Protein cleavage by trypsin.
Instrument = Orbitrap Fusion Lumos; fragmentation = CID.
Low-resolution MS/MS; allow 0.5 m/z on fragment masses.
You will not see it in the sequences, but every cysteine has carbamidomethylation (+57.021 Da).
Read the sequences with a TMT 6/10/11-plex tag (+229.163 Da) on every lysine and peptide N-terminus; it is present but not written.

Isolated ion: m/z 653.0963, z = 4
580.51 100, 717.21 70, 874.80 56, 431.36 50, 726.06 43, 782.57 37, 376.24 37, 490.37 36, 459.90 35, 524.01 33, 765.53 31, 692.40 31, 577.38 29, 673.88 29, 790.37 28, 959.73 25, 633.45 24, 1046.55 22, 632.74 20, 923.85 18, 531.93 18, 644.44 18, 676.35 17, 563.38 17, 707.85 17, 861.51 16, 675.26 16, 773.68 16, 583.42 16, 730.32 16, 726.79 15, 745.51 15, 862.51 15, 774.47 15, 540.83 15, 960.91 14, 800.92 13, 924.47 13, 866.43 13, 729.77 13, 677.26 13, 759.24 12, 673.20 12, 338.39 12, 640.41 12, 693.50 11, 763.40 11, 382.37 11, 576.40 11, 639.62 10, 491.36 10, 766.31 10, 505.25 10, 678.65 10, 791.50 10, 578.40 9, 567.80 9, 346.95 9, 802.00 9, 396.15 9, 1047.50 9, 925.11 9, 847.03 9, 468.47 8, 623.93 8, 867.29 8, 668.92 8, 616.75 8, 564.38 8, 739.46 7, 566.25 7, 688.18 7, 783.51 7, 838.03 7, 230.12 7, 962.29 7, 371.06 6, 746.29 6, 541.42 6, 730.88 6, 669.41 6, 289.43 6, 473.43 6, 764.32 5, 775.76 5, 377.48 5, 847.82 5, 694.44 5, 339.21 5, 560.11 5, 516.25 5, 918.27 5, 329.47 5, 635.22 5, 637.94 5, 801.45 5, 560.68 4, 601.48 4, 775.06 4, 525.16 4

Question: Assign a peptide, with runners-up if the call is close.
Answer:
#1 GEFINAGQIDALAAM(+15.99)VADSNK 0.99

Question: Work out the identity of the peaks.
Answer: 376.24 (y1+), 490.37 (y2+), 577.38 (y3+), 692.40 (y4+), 346.95 (y4++), 763.40 (y5+), 382.37 (y5++), 862.51 (y6+), 505.25 (y7++), 540.83 (y8++), 576.40 (y9++), 726.06 (y12++), 782.57 (y13++), 563.38 (b3+), 676.35 (b4+), 790.37 (b5+), 861.51 (b6+), 431.36 (b6++), 459.90 (b7++), 1046.55 (b8+), 524.01 (b8++), 580.51 (b9++), 637.94 (b10++), 765.53 (b13++), 800.92 (b14++), 924.47 (b16++), 959.73 (b17++), 874.80 (b15++ or y15++), 491.36 (y2+ M+1), 564.38 (b3+ M+1), 578.40 (y3+ M+1), 693.50 (y4+ M+1), 764.32 (y5+ M+1), 791.50 (b5+ M+1), 1047.50 (b8+ M+1)

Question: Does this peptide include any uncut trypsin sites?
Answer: It has none.

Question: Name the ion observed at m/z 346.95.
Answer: That's y4++ at m/z 346.95, in other words the last 4 residues (DSNK), charge 2+.

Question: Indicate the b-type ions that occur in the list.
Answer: b3, b4, b5, b6, b7, b8, b9, b10, b13, b14, b16 and b17.

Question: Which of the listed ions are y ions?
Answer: y1, y2, y3, y4, y5, y6, y7, y8, y9, y12 and y13.